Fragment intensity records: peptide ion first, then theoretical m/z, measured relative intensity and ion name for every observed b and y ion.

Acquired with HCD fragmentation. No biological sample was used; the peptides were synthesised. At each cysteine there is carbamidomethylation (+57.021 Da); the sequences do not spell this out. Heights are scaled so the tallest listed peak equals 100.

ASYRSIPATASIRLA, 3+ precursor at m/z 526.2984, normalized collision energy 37
159.076  6 b2,
203.139  7 y2,
283.140  3 b5++,
339.682  2 b6++,
359.240  12 y3,
388.208  14 b7++,
450.269  3 y9++,
472.324  22 y4,
474.251  4 b9++,
478.241  13 b4,
559.356  100 y5,
565.273  39 b5,
630.393  64 y6,
678.357  73 b6,
709.909  4 y13++,
731.441  60 y7,
744.420  6 b14++,
753.425  5 y14++,
775.410  3 b7,
802.478  28 y8,
846.447  26 b8,
899.531  15 y9,
947.495  7 b9

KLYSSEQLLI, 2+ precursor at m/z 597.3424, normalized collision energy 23
132.102  15 y1,
242.186  2 b2,
245.186  26 y2,
358.270  1 y3,
405.250  4 b3,
418.711  13 b7++,
475.253  35 b8++,
486.329  1 y4,
492.282  1 b4,
531.795  18 b9++,
579.314  1 b5,
708.356  4 b6,
836.415  31 b7,
949.499  100 b8,
952.499  1 y8,
1062.583  32 b9

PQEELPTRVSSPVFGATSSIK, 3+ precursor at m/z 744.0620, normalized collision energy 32
147.113  35 y1,
226.119  100 b2,
260.197  21 y2,
347.229  16 y3,
355.161  33 b3,
434.261  14 y4,
476.248  9 b8++,
484.204  27 b4,
503.782  11 y10++,
525.783  3 b9++,
535.309  13 y5,
569.299  15 b10++,
597.288  17 b5,
606.346  6 y6,
612.815  13 b11++,
661.341  9 b12++,
663.367  28 y7,
710.875  14 b13++,
768.923  4 y15++,
784.409  4 b14++,
810.436  36 y8,
812.920  7 b15++,
817.449  82 y16++,
848.439  5 b16++,
873.991  36 y17++,
909.504  7 y9,
938.512  39 y18++,
1003.034  99 y19++,
1006.557  15 y10,
1067.063  29 y20++,
1093.589  7 y11,
1180.621  5 y12,
1224.622  10 b11,
1420.743  5 b13

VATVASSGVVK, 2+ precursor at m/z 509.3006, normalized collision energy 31
147.113  15 y1,
171.113  38 b2,
246.181  6 y2,
272.160  19 b3,
371.229  3 b4,
373.724  2 y8++,
402.271  3 y4,
424.248  8 y9++,
489.303  6 y5,
576.335  26 y6,
647.372  100 y7,
746.441  28 y8,
847.488  44 y9,
918.525  15 y10

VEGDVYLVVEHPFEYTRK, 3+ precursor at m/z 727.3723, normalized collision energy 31
147.113  18 y1,
229.118  100 b2,
286.140  15 b3,
401.167  46 b4,
470.748  8 y7++,
500.235  9 b5,
539.277  9 y8++,
567.325  10 y4,
603.799  5 y9++,
653.333  35 y10++,
663.298  4 b6,
696.367  14 y5,
702.867  43 y11++,
759.409  46 y12++,
776.383  11 b7,
840.941  57 y13++,
843.436  9 y6,
875.451  9 b8,
890.475  27 y14++,
940.489  76 y7,
947.989  9 y15++,
976.499  92 y16++,
1041.021  30 y17++,
1077.548  37 y8,
1206.590  19 y9,
1305.659  30 y10,
1404.727  13 y11

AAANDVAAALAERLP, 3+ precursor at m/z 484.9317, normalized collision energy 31
116.071  15 y1,
143.081  17 b2,
443.188  7 b5,
514.298  40 y4,
542.257  15 b6,
585.336  100 y5,
613.294  14 b7,
684.331  16 b8,
698.420  35 y6,
755.368  9 b9,
769.457  18 y7,
840.494  15 y8,
911.531  13 y9

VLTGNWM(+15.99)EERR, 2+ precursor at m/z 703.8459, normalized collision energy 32
175.119  98 y1,
213.160  76 b2,
314.207  18 b3,
331.220  100 y2,
371.229  4 b4,
460.263  41 y3,
461.714  8 y6++,
485.272  16 b5,
518.735  5 y7++,
547.246  8 y8++,
597.770  33 y9++,
736.341  4 y5,
1076.472  22 b9,
1194.532  8 y9,
1232.573  14 b10

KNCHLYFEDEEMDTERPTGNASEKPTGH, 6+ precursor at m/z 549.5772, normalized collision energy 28
156.077  28 y1,
206.103  2 y4++,
213.098  7 y2,
270.150  6 y5++,
314.146  4 y3,
327.163  6 b5++,
378.188  11 y7++,
399.195  39 y12+++,
408.695  13 b6++,
411.199  37 y4,
413.706  5 y8++,
451.229  6 y13+++,
470.728  2 y9++,
482.229  19 b7++,
494.243  12 y14+++,
499.239  4 y10++,
527.925  37 y15+++,
539.294  10 y5,
546.750  21 b8++,
549.762  67 y11++,
566.268  100 y16+++,
598.289  6 y12++,
604.264  74 b9++,
609.948  49 y17+++,
652.962  7 y18+++,
653.319  24 b5,
668.336  11 y6,
668.785  42 b10++,
676.339  3 y13++,
695.976  2 y19+++,
733.306  26 b11++,
734.319  14 y20+++,
740.861  5 y14++,
755.368  19 y7,
791.384  11 y15++,
816.382  15 b6,
826.405  5 y8,
848.898  12 y16++,
963.451  4 b7,
1092.493  3 b8,
1207.520  3 b9

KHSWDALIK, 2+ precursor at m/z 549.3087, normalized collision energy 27
147.113  16 y1,
260.197  7 y2,
266.161  11 b2,
353.193  1 b3,
363.172  1 b6++,
373.281  1 y3,
419.714  4 b7++,
444.318  8 y4,
476.256  19 b8++,
485.261  100 y8++,
539.273  1 b4,
559.345  1 y5,
654.299  3 b5,
725.337  2 b6,
745.424  6 y6,
832.456  36 y7,
838.421  13 b7,
951.505  11 b8,
969.515  17 y8

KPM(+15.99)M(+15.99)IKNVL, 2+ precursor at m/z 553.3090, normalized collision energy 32
132.102  11 y1,
226.155  18 b2,
231.170  35 y2,
345.213  4 y3,
373.190  7 b3,
381.206  16 b6++,
438.228  100 b7++,
473.308  12 y4,
487.762  81 b8++,
489.262  14 y8++,
520.226  8 b4,
633.310  53 b5,
733.428  3 y6,
761.405  72 b6,
875.448  20 b7,
880.463  4 y7,
977.516  11 y8

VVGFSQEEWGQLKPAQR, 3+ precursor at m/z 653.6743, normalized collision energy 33
175.119  71 y1,
199.144  40 b2,
256.166  12 b3,
471.267  100 y4,
542.307  9 y9++,
599.362  17 y5,
606.828  10 y10++,
671.349  22 y11++,
712.446  8 y6,
735.378  20 y12++,
778.894  40 y13++,
852.429  26 y14++,
880.939  71 y15++,
897.526  31 y8,
930.474  11 y16++,
1083.606  17 y9,
1212.648  11 y10

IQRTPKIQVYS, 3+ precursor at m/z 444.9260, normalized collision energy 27
106.050  57 y1,
242.150  17 b2,
269.113  20 y2,
362.727  4 b6++,
398.251  5 b3,
419.269  6 b7++,
483.298  45 b8++,
499.299  12 b4,
532.832  100 b9++,
596.352  3 b5,
614.364  14 b10++,
724.446  7 b6,
837.531  5 b7,
935.520  3 y8

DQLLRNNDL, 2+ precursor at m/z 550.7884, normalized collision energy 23
132.102  9 y1,
244.093  100 b2,
247.129  12 y2,
357.177  39 b3,
361.172  2 y3,
427.728  4 b7++,
429.246  5 y7++,
470.261  9 b4,
475.215  4 y4,
485.241  41 b8++,
493.275  2 y8++,
626.362  12 b5,
631.316  37 y5,
740.405  5 b6,
744.400  61 y6,
854.448  16 b7,
857.484  83 y7,
969.475  23 b8

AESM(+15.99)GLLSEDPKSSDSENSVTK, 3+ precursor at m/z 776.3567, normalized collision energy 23
147.113  1 y1,
201.087  30 b2,
248.160  4 y2,
288.119  7 b3,
435.154  7 b4,
492.176  3 b5,
548.304  2 y5,
591.286  2 y11++,
605.260  13 b6,
639.812  100 y12++,
681.316  3 b13++,
697.326  9 y13++,
718.344  9 b7,
761.847  12 y14++,
782.346  1 b15++,
805.363  60 y15++,
805.376  60 b8,
861.905  67 y16++,
879.405  2 y8,
918.447  13 y17++,
934.419  2 b9,
946.958  69 y18++,
966.437  3 y9,
1020.476  19 y19++,
1049.446  16 b10,
1053.469  7 y10,
1063.992  76 y20++,
1128.513  1 y21++,
1278.617  7 y12,
1393.644  1 y13,
1609.719  1 y15,
1722.803  1 y16